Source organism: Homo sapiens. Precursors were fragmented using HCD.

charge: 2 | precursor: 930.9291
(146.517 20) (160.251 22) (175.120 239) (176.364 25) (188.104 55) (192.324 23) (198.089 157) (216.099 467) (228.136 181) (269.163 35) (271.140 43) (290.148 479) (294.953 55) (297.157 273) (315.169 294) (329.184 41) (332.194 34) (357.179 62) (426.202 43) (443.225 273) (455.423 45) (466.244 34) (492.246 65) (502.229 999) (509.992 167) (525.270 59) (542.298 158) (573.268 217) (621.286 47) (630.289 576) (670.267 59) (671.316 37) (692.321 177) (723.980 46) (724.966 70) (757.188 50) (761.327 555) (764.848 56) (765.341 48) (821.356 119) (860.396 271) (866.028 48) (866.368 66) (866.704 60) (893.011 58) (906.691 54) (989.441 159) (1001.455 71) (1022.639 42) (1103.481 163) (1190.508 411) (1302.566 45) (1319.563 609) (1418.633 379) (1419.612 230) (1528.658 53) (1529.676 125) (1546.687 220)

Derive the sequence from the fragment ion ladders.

Neutral mass 1859.844 Da (precursor m/z 930.9291, 2+).

From the C-terminus, the y series, with water plus one proton (19.018) as its origin:
y1 175.120: +156.102 = R
y2 290.148: +115.028 = D
y4 502.229: +212.081 = a gap that fits D + P (order open)
y5 573.268: +71.039 = A
y6 630.289: +57.021 = G
y7 761.327: +131.038 = M
y8 860.396: +99.069 = V
y9 989.441: +129.045 = E
y10 1103.481: +114.040 = N
y11 1190.508: +87.027 = S
y12 1319.563: +129.055 = E
y13 1418.633: +99.070 = V
y14 1546.687: +128.054 = Q
Subtracting the last y ion from MH+: 314.16 = a gap that fits K + W (order open)

b ladder, starting at 1.007 for a proton, read from the N-terminus:
b2 216.099: +215.092 = a gap that fits N + T, or Q + S (order open)
b3 315.169: +99.070 = V
b4 443.225: +128.056 = Q
b5 542.298: +99.073 = V
b 1001.455: +459.157 = a gap that this step does not resolve

These singly charged ions give only part of the sequence: {215.092}VQVESNEVMGA{212.081}DR.

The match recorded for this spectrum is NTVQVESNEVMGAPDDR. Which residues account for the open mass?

215.092 = NT (calculated 215.091)
212.081 = PD (calculated 212.080)
Calculated mass 1859.832 Da; observed 1859.844 Da.

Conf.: high
Ion assignments: 175.120: y1; 290.148: y2; 502.229: y4; 573.268: y5; 630.289: y6; 761.327: y7; 860.396: y8; 989.441: y9; 1103.481: y10; 1190.508: y11; 1319.563: y12; 1418.633: y13; 1546.687: y14; 216.099: b2; 315.169: b3; 443.225: b4; 542.298: b5; 1001.455: b9; 1529.676: y14-NH3; 764.848: y14-H2O++; 765.341: y14-NH3++; 198.089: b2-H2O; 297.157: b3-H2O; 426.202: b4-NH3; 525.270: b5-NH3; 188.104: a2; 228.136: internal VQ; 329.184: internal TVQ; 357.179: internal QVE